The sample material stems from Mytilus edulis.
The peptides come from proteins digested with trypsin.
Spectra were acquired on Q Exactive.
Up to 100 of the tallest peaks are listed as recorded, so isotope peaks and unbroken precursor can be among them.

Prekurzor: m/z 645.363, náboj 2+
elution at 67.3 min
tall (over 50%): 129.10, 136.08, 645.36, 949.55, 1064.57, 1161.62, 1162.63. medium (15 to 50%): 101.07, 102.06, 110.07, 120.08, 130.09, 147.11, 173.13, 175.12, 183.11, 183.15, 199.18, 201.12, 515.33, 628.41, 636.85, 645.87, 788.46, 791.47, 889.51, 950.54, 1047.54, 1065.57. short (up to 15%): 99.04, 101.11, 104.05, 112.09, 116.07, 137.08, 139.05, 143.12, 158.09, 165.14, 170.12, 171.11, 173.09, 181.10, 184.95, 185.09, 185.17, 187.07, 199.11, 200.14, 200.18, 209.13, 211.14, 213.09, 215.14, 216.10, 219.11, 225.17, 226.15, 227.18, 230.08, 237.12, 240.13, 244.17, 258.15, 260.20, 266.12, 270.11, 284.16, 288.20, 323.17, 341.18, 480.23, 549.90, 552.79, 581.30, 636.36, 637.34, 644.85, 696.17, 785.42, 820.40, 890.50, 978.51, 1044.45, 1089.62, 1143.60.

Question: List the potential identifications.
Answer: KPDGTYIINLR (0.99)

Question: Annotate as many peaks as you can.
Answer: a1 101.11 | imm. R-NH3 112.09 | imm. Y 136.08 | imm. Y M+1 137.08 | y1-NH3 158.09 | y1 175.12 | internal-PD-CO 185.09 | internal-II-CO 199.18 | internal-II-CO M+1 200.18 | b2-NH3 209.13 | internal-PD 213.09 | b2 226.15 | internal-II 227.18 | internal-PDG 270.11 | y2 288.20 | b3-H2O 323.17 | b3 341.18 | y4 515.33 | y5 628.41 | precursor-H2O++ 636.36 | precursor-NH3++ 636.85 | precursor++ 645.36 | precursor++ M+1 645.87 | y6 791.47 | y8 949.55 | y9-NH3 1047.54 | y9 1064.57 | y9 M+1 1065.57 | y10-H2O 1143.60 | y10 1161.62 | y10 M+1 1162.63

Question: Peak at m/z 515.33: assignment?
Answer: Assignment for m/z 515.33: y4, i.e. the last 4 residues (INLR), charge 1+.

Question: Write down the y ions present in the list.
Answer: y1, y2, y4, y5, y6, y8, y9 and y10.

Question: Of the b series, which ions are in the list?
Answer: b2 and b3.

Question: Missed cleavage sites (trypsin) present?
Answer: There are none.